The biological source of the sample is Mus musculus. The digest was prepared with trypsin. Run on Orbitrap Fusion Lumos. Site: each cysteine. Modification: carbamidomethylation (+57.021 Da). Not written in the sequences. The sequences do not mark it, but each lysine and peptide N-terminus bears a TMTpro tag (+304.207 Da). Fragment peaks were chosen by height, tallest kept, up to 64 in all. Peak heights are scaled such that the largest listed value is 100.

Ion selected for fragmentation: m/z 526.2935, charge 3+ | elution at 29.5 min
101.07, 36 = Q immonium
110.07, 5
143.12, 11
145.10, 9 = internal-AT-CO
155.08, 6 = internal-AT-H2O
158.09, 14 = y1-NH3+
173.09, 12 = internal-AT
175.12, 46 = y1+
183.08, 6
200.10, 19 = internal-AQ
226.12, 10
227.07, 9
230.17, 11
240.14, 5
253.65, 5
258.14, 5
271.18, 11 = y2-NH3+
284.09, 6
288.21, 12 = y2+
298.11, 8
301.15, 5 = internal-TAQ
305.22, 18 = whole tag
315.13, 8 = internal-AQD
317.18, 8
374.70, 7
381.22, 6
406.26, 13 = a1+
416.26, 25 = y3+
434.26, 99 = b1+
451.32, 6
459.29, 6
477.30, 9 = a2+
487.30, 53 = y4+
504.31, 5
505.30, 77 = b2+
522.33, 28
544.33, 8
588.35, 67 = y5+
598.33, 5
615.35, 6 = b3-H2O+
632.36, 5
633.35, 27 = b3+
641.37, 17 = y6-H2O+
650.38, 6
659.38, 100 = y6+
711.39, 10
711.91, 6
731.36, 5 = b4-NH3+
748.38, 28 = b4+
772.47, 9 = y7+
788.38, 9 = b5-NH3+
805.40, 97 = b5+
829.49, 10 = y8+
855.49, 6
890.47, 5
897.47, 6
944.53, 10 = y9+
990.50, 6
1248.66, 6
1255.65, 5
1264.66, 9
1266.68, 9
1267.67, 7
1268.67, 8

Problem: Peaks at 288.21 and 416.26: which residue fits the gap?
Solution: Peak-to-peak difference 128.05; matches glutamine (Q), residue mass 128.06.

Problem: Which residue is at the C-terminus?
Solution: R (arginine).

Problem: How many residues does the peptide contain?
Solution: The peptide is 12 residues long.

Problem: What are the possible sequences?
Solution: EAQDGLATAQLR
Conf.: 99%

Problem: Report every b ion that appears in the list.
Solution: b1, b2, b3, b4 and b5.

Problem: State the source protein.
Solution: Liprin-alpha-3 (Ppfia3, P60469), residues 48 to 59.